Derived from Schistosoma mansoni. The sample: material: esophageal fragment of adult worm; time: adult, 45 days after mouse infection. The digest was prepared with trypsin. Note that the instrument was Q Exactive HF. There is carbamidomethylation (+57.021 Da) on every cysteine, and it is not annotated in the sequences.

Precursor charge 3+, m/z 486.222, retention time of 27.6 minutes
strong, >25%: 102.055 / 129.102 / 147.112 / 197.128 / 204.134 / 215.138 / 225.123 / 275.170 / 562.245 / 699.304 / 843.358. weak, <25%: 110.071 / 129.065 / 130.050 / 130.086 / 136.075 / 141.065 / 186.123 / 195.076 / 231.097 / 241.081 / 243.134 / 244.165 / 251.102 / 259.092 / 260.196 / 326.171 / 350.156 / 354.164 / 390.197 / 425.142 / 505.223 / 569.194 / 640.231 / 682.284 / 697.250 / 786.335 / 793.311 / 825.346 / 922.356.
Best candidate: ELEELGSHGDDAGK
Match confidence: 99%
PTMs: none
Calculated monoisotopic mass: 1455.6478 Da
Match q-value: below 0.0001
Measured neutral mass: 1455.644 Da
Identified fragments:
m/z 102.055: a_1
m/z 110.071: imm. H
m/z 129.065: int. AG
m/z 129.102: y_1-18
m/z 130.086: y_1-17
m/z 147.112: y_1
m/z 186.123: y_2-18
m/z 204.134: y_2
m/z 215.138: a_2
m/z 225.123: b_2-18
m/z 231.097: int. EE-28
m/z 241.081: int. EE-18
m/z 243.134: b_2
m/z 259.092: int. EE
m/z 275.170: y_3
m/z 350.156: y_7^2
m/z 354.164: b_3-18
m/z 390.197: y_4
m/z 425.142: int. HGDD
m/z 505.223: y_5
m/z 562.245: y_6
m/z 682.284: y_7-17
m/z 699.304: y_7
m/z 786.335: y_8
m/z 825.346: y_9-18
m/z 843.358: y_9